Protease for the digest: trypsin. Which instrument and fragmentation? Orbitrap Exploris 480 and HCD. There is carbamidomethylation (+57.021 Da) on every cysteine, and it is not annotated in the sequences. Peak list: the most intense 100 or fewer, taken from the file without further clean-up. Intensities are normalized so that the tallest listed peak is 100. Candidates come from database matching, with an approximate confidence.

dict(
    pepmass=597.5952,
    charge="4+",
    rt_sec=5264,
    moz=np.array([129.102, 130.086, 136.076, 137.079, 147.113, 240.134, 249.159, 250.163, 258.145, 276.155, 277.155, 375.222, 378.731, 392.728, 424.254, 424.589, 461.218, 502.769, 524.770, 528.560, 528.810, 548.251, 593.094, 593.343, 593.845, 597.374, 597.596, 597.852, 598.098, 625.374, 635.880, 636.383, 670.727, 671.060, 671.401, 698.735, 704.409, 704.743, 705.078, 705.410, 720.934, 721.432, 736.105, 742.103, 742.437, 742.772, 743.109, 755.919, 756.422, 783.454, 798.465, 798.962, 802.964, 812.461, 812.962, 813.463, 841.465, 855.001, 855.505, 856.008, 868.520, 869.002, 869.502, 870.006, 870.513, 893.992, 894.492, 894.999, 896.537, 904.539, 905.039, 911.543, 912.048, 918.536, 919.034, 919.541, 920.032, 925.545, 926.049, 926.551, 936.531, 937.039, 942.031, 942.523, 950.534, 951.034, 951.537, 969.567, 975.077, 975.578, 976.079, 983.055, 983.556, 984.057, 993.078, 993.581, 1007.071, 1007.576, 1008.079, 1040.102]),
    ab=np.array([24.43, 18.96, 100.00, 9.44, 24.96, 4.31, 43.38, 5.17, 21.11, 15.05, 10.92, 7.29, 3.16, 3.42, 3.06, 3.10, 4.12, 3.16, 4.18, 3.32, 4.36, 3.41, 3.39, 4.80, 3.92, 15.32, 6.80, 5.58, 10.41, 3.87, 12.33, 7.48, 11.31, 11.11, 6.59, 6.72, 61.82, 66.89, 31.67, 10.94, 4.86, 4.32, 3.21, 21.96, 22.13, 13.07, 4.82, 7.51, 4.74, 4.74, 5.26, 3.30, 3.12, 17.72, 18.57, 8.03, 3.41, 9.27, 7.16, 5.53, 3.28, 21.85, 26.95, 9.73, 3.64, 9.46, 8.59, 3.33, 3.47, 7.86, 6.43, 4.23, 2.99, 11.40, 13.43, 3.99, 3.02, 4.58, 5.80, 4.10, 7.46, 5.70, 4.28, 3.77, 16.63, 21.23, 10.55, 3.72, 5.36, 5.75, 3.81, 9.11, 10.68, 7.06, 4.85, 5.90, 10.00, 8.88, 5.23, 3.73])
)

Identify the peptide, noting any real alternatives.
YLTHRIYGLPFRTPALIVEK - very strong

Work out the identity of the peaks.
129.10 (y_1-H2O), 130.09 (y_1-NH3), 136.08 (imm(Y)), 137.08 (imm(Y) 13C), 147.11 (y_1), 249.16 (a_2), 250.16 (a_2 13C), 258.15 (y_2-H2O), 276.16 (y_2), 277.16 (b_2), 375.22 (y_3), 392.73 (b_6 2+), 424.25 (y_11 3+), 424.59 (y_11 3+ 13C), 502.77 (b_8 2+), 528.56 (y_18 4+), 528.81 (y_18 4+ 13C), 593.09 (prec-H2O 4+), 593.34 (prec-NH3 4+), 597.60 (prec 4+), 597.85 (prec 4+ 13C), 598.10 (prec 4+ 13C2), 635.88 (y_11 2+), 636.38 (y_11 2+ 13C), 670.73 (y_17 3+), 671.06 (y_17 3+ 13C), 704.41 (y_18 3+), 704.74 (y_18 3+ 13C), 705.08 (y_18 3+ 13C2), 705.41 (y_18 3+ 13C3), 720.93 (y_13 2+), 721.43 (y_13 2+ 13C), 742.10 (y_19 3+), 742.44 (y_19 3+ 13C), 742.77 (y_19 3+ 13C2), 743.11 (y_19 3+ 13C3), 893.99 (b_15 2+), 894.49 (b_15 2+ 13C), 895.00 (b_15 2+ 13C2), 950.53 (b_16 2+), 951.03 (b_16 2+ 13C), 951.54 (b_16 2+ 13C2), 1007.07 (b_17 2+), 1007.58 (b_17 2+ 13C), 1008.08 (b_17 2+ 13C2)